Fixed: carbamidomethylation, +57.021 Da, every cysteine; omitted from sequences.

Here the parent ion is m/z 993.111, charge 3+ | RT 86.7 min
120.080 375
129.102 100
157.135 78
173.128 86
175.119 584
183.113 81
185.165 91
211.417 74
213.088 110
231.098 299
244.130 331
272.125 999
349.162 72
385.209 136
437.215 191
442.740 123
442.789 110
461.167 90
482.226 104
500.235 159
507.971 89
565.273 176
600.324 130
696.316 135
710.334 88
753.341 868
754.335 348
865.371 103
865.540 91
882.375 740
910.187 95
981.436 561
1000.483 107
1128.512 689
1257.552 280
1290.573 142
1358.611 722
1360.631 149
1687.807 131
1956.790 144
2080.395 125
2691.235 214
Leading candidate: DGVIDVDEAQTM(+15.99)ETVTEFVEGMQFDR
ID confidence: 99%
Share of listed intensity explained: 74% | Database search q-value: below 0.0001 | Observed mass: 2976.311 Da
Identified fragments:
- y1, 175.119
- y3, 437.215
- y4, 565.273
- y5, 696.316
- y6, 753.341
- y7, 882.375
- y8, 981.436
- y9, 1128.512
- y10, 1257.552
- y11, 1358.611
- b3, 272.125
- b4, 385.209
- b5, 500.235
- b12, 1290.573
- b5-H2O, 482.226
- a3, 244.130
- ET-H2O internal, 213.088
- ET internal, 231.098
- F immonium, 120.080

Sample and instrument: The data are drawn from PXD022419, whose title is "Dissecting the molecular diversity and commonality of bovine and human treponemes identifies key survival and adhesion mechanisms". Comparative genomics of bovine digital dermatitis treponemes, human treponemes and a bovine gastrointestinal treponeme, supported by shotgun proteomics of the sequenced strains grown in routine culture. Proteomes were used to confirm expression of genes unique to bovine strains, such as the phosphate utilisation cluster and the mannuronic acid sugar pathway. The sample: material: cell pellet. The proteins had been digested by trypsin. The instrument used was Q Exactive.